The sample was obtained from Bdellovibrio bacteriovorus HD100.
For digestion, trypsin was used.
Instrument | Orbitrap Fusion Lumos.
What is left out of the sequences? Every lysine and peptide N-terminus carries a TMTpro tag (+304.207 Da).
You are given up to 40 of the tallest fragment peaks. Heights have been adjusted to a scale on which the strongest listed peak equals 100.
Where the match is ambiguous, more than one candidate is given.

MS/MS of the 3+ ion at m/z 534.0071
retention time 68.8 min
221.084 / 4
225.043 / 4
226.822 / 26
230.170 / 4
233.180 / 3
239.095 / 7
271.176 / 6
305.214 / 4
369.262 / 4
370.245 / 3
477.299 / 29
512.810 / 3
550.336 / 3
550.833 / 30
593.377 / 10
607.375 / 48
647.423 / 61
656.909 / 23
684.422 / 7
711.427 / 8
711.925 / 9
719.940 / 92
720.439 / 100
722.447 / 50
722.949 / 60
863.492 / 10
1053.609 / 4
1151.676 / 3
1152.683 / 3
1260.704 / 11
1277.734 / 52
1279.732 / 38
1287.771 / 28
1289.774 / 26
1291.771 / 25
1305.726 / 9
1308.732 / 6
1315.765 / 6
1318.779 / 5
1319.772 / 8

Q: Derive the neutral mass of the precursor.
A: Neutral mass = 3 × (m/z − 1.00728) = 1598.999 Da.

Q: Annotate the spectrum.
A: y2-NH3 at 271.176, tag ion at 305.214, b1²⁺ at 369.262, y3-NH3 at 370.245, b3²⁺ at 477.299, b4²⁺ at 550.833, b5²⁺ at 607.375, y5 at 647.423, b6²⁺ at 656.909, y7 at 863.492

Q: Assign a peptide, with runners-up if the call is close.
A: KTDFLVLR
How sure: 99%